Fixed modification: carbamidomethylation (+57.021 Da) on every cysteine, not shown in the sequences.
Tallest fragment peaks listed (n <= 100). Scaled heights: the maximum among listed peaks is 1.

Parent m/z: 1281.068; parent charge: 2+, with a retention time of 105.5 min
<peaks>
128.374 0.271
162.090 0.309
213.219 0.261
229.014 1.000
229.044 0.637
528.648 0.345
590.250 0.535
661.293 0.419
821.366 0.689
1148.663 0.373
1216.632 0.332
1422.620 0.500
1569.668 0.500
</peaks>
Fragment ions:
590.250 y5
661.293 y6
1422.620 y13
1569.668 y14
Plausible peptides:
1. QVTCLQDFFGDDDVFIACGPEK | 0.60
Observed mass: 2560.121 Da

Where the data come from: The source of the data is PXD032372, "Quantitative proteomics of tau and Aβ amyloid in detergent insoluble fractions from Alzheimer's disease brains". The analysed material came from Homo sapiens. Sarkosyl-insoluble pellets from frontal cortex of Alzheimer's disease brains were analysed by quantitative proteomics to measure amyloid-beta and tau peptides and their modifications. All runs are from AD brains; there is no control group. Conditions of this sample: material: frontal cortex; clinical group: Alzheimer's disease. Digestion enzyme: trypsin. The instrument was Orbitrap Eclipse, and the fragmentation method was HCD.